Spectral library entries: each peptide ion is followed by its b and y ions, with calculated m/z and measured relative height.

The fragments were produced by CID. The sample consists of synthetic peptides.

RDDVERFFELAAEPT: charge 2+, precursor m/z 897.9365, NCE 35
272.135	3	b2
346.161	1	y3
387.162	12	b3
417.198	1	y4
459.725	1	b7²⁺
486.231	1	b4
488.235	1	y5
533.259	1	b8²⁺
590.803	1	y10²⁺
597.781	12	b9²⁺
601.319	1	y6
615.273	6	b5
654.323	7	b10²⁺
689.841	10	b11²⁺
704.859	1	y12²⁺
725.360	21	b12²⁺
730.362	1	y7
762.372	1	y13²⁺
771.374	2	b6
789.881	100	b13²⁺
838.407	5	b14²⁺
877.430	1	y8
918.443	1	b7
1024.499	1	y9
1065.511	1	b8
1180.600	7	y10
1194.554	2	b9
1307.638	2	b10
1309.642	1	y11
1378.675	1	b11
1408.711	15	y12
1449.712	1	b12
1523.738	6	y13
1578.755	1	b13
1638.765	1	y14
1675.807	1	b14

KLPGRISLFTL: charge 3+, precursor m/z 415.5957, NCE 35
132.102	10	y1
170.123	1	b3²⁺
233.150	9	y2
242.186	1	b2
276.684	1	b5²⁺
333.227	1	b6²⁺
339.239	1	b3
376.742	1	b7²⁺
380.218	1	y3
396.261	1	b4
425.263	1	y7²⁺
433.285	4	b8²⁺
453.774	1	y8²⁺
493.302	14	y4
502.300	1	y9²⁺
506.819	30	b9²⁺
557.343	100	b10²⁺
665.446	1	b6
693.418	1	y6
752.478	1	b7
849.519	1	y7
865.562	1	b8
1012.630	1	b9

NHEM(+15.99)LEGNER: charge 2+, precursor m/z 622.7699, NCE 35
252.109	26	b2
304.162	9	y2
381.152	15	b3
385.661	5	b6²⁺
414.171	4	b7²⁺
418.204	9	y3
475.226	30	y4
497.219	4	y8²⁺
528.187	4	b4
565.748	37	y9²⁺
604.269	100	y5
641.271	14	b5
717.353	18	y6
770.314	13	b6
864.388	38	y7
941.378	4	b8
993.431	48	y8
1070.421	28	b9

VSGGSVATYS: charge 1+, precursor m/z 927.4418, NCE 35
269.113	1	y2
301.151	1	b4
370.161	9	y3
388.183	4	b5
441.198	19	y4
487.251	13	b6
540.266	26	y5
558.288	22	b7
627.298	2	y6
659.336	18	b8
684.320	2	y7
741.341	11	y8
822.399	100	b9
828.373	3	y9

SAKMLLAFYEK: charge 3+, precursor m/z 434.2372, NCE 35
144.089	1	b3²⁺
147.113	2	y1
159.076	2	b2
209.610	1	b4²⁺
220.113	1	y3²⁺
266.152	3	b5²⁺
276.155	4	y2
287.171	6	b3
293.647	52	y4²⁺
322.694	61	b6²⁺
329.166	77	y5²⁺
358.212	79	b7²⁺
385.708	14	y6²⁺
418.212	14	b4
439.219	37	y3
442.250	1	y7²⁺
507.770	1	y8²⁺
513.278	4	b9²⁺
531.296	44	b5
571.818	12	y9²⁺
577.799	3	b10²⁺
586.287	95	y4
607.336	2	y10²⁺
644.380	54	b6
657.324	100	y5
715.417	29	b7
770.408	5	y6
862.486	2	b8
883.492	1	y7
1014.533	1	y8
1025.549	1	b9

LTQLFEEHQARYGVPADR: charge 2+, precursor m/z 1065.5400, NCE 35
343.198	1	b3
361.183	1	y3
456.282	1	b4
458.236	10	y4
557.304	3	y5
566.797	1	y10²⁺
599.299	2	b10²⁺
603.350	2	b5
614.326	6	y6
635.326	29	y11²⁺
677.349	1	b11²⁺
699.847	10	y12²⁺
732.393	3	b6
758.881	3	b12²⁺
764.369	3	y13²⁺
777.389	12	y7
787.392	8	b13²⁺
836.926	5	b14²⁺
837.903	3	y14²⁺
861.435	6	b7
885.452	4	b15²⁺
920.971	9	b16²⁺
933.490	2	y8
958.474	13	y16²⁺
978.484	9	b17²⁺
998.494	11	b8
1004.527	4	y9
1126.553	8	b9
1132.586	1	y10
1197.590	5	b10
1269.645	4	y11
1353.691	10	b11
1398.687	2	y12
1516.754	3	b12
1527.730	1	y13
1573.776	3	b13
1672.844	24	b14
1674.798	2	y14
1840.934	3	b16
1955.961	100	b17

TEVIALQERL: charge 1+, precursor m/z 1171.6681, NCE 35
330.166	1	b3
417.246	1	y3
443.250	2	b4
514.287	6	b5
545.304	3	y4
627.371	4	b6
658.388	6	y5
729.425	7	y6
755.430	2	b7
842.509	5	y7
884.472	5	b8
941.578	100	y8
1040.573	37	b9
1070.620	4	y9

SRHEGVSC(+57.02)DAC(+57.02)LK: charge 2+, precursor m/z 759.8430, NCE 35
244.140	5	b2
260.197	5	y2
377.186	1	b7²⁺
381.199	8	b3
383.665	1	y6²⁺
420.228	10	y3
427.181	1	y7²⁺
457.201	1	b8²⁺
491.265	65	y4
505.226	1	y9²⁺
510.242	18	b4
514.714	18	b9²⁺
550.233	18	b10²⁺
567.263	4	b5
569.747	1	y10²⁺
606.292	6	y5
630.248	61	b11²⁺
638.276	14	y11²⁺
666.332	33	b6
686.790	58	b12²⁺
753.364	2	b7
766.322	3	y6
853.354	27	y7
913.394	2	b8
952.423	3	y8
1009.444	36	y9
1028.421	100	b9
1099.458	24	b10
1138.487	7	y10
1259.489	12	b11
1275.546	15	y11
1372.573	13	b12

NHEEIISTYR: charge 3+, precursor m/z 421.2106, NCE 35
175.119	1	y1
191.079	1	b3²⁺
220.119	1	y3²⁺
252.109	1	b2
255.601	1	b4²⁺
263.635	23	y4²⁺
312.143	6	b5²⁺
320.177	21	y5²⁺
338.182	10	y2
368.685	85	b6²⁺
376.719	2	y6²⁺
381.152	1	b3
412.201	38	b7²⁺
439.230	17	y3
441.240	1	y7²⁺
462.725	4	b8²⁺
505.761	1	y8²⁺
510.194	11	b4
526.262	100	y4
544.256	2	b9²⁺
574.291	1	y9²⁺
623.278	75	b5
639.346	8	y5
736.362	15	b6
752.430	1	y6
823.394	1	b7
924.442	1	b8

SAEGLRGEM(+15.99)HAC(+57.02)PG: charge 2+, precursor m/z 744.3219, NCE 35
288.119	1	b3
333.123	5	y3
336.177	1	b7²⁺
345.140	1	b4
404.160	1	y4
409.152	1	y7²⁺
437.663	1	y8²⁺
458.225	1	b5
474.216	1	b9²⁺
541.219	2	y5
542.746	3	b10²⁺
572.255	1	y10²⁺
578.264	8	b11²⁺
600.766	4	y11²⁺
614.326	2	b6
658.280	100	b12²⁺
665.287	1	y12²⁺
671.347	1	b7
688.254	2	y6
700.806	1	y13²⁺
706.806	2	b13²⁺
800.390	5	b8
817.297	1	y7
874.318	1	y8
947.425	3	b9
1030.419	1	y9
1084.484	4	b10
1143.503	1	y10
1155.521	11	b11
1200.525	1	y11
1315.552	2	b12

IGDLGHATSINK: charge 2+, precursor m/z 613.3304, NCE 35
261.156	24	y2
286.140	38	b3
297.156	2	b6²⁺
374.240	6	y3
383.198	1	b8²⁺
385.711	14	y7²⁺
399.224	6	b4
414.222	8	y8²⁺
456.245	12	b5
461.272	33	y4
470.764	84	y9²⁺
483.256	1	b10²⁺
528.278	56	y10²⁺
540.278	5	b11²⁺
556.788	88	y11²⁺
562.320	44	y5
593.304	44	b6
633.357	55	y6
664.341	34	b7
765.389	25	b8
770.416	54	y7
827.437	100	y8
852.421	13	b9
940.521	16	y9
965.505	33	b10
1055.548	6	y10
1079.548	35	b11
1112.569	7	y11

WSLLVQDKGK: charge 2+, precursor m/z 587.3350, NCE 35
204.134	12	y2
274.119	14	b2
332.229	43	y3
337.695	2	y6²⁺
387.203	19	b3
394.237	1	y7²⁺
447.256	17	y4
450.779	51	y8²⁺
494.295	21	y9²⁺
500.287	19	b4
575.315	48	y5
599.355	10	b5
674.383	100	y6
727.414	5	b6
787.467	77	y7
842.441	34	b7
900.551	53	y8
970.536	8	b8
987.583	22	y9
1027.557	8	b9